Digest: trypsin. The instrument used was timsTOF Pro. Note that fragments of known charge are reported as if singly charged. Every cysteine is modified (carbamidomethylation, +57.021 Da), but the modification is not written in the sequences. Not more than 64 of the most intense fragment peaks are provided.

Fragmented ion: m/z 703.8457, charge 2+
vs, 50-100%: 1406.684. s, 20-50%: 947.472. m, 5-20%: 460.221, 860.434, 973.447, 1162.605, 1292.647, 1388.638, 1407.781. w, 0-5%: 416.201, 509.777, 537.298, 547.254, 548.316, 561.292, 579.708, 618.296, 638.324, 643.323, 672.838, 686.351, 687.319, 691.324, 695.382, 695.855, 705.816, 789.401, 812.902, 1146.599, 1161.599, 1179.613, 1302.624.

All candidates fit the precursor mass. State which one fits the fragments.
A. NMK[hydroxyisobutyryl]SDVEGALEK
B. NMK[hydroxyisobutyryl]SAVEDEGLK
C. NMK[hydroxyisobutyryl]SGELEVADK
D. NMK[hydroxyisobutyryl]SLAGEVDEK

Answer: B, NMK[hydroxyisobutyryl]SAVEDEGLK.

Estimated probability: 90%
Interpreted peaks:
m/z 561.29: y5+
m/z 789.40: y7+
m/z 860.43: y8+
m/z 947.47: y9+
m/z 1161.60: y10+
m/z 1292.65: y11+
m/z 460.22: b3+
m/z 547.25: b4+
m/z 618.30: b5+
m/z 1406.68: precursor+